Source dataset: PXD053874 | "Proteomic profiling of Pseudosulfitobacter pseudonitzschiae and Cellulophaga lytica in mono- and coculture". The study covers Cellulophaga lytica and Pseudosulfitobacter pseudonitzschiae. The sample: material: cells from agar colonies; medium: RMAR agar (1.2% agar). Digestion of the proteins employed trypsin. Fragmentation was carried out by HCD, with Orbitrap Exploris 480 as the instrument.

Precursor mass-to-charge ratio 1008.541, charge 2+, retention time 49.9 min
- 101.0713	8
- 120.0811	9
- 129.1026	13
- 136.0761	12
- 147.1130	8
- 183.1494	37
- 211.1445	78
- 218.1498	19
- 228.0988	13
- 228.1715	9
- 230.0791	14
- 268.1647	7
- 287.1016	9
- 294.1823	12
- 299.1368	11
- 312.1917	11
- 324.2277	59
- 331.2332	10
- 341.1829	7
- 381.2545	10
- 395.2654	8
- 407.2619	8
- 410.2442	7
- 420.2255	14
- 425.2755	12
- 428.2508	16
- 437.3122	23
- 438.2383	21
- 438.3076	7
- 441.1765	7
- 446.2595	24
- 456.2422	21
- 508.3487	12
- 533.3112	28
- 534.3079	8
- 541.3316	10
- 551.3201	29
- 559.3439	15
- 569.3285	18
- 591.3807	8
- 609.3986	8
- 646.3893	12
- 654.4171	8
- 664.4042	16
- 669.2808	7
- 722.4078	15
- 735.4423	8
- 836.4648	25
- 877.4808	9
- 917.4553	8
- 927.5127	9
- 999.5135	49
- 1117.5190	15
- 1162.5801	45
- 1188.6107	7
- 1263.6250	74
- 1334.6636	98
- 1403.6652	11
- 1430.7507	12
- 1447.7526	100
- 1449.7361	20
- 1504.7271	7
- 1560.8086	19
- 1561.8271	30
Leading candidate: GSTPLILATYYNYLDIAK
Assignment confidence: 0.99
Formula: C95H146N20O28
Share of listed intensity explained: 72%
Bond coverage: 12 of 17
Stretches of unproven order: G1-L5, Y11-N12
Peaks accounted for:
- 101.0713	8 ?
- 120.0811	9 ?
- 129.1026	13 y1-H2O
- 136.0761	12 imm(Y)
- 147.1130	8 y1
- 183.1494	37 int(PL-CO)
- 211.1445	78 int(PL)
- 218.1498	19 y2
- 228.0988	13 b3-H2O
- 228.1715	9 ?
- 230.0791	14 ?
- 268.1647	7 ?
- 287.1016	9 ?
- 294.1823	12 int(TPL-H2O)
- 299.1368	11 ?
- 312.1917	11 int(TPL)
- 324.2277	59 int(PLI)
- 331.2332	10 y3
- 341.1829	7 ?
- 381.2545	10 ?
- 395.2654	8 ?
- 407.2619	8 ?
- 410.2442	7 ?
- 420.2255	14 ?
- 425.2755	12 int(TPLI)
- 428.2508	16 y4-H2O
- 437.3122	23 int(PLIL)
- 438.2383	21 b5-H2O
- 438.3076	7 ?
- 441.1765	7 int(YYN)
- 446.2595	24 y4
- 456.2422	21 b5
- 508.3487	12 int(PLILA)
- 533.3112	28 ?
- 534.3079	8 ?
- 541.3316	10 y5-H2O
- 551.3201	29 b6-H2O
- 559.3439	15 y5
- 569.3285	18 b6
- 591.3807	8 ?
- 609.3986	8 int(PLILAT)
- 646.3893	12 ?
- 654.4171	8 ?
- 664.4042	16 b7-H2O
- 669.2808	7 ?
- 722.4078	15 y6
- 735.4423	8 b8-H2O
- 836.4648	25 ?
- 877.4808	9 y15-NH3++
- 917.4553	8 ?
- 927.5127	9 y16-H2O++
- 999.5135	49 y8
- 1117.5190	15 ?
- 1162.5801	45 y9
- 1188.6107	7 ?
- 1263.6250	74 y10
- 1334.6636	98 y11
- 1403.6652	11 ?
- 1430.7507	12 ?
- 1447.7526	100 y12
- 1449.7361	20 ?
- 1504.7271	7 ?
- 1560.8086	19 ?
- 1561.8271	30 ?